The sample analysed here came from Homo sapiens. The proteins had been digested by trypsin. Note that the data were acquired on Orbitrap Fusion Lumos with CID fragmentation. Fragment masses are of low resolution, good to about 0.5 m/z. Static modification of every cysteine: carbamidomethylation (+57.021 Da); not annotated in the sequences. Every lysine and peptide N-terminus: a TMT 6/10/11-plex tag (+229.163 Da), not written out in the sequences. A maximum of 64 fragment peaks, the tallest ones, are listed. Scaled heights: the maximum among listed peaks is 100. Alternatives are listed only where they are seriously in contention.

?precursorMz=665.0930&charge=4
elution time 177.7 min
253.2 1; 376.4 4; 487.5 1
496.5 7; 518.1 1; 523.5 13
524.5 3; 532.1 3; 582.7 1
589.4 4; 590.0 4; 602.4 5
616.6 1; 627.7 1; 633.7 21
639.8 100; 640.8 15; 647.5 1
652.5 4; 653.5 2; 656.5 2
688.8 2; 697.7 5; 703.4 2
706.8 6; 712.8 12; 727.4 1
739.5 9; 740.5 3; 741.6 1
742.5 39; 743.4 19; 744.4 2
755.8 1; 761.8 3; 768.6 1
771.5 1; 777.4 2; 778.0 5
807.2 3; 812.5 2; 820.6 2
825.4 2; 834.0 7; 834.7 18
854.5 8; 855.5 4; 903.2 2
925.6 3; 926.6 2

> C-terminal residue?
K (lysine).

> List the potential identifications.
1. YFSDFRPYFTIHDSEFK [0.99]

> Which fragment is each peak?
ion	m/z
y1	376.4
y6^2	496.5
y2	523.5
y2 isotope	524.5
y13-H2O^3 or y13-NH3^3	633.7
y13^3	639.8
y3	652.5
b15^3	712.8
y4	739.5
y4 isotope	740.5
b4	742.5
b4 isotope	743.4
y11^2	807.2
b11^2	834.0
y5	854.5
y5 isotope	855.5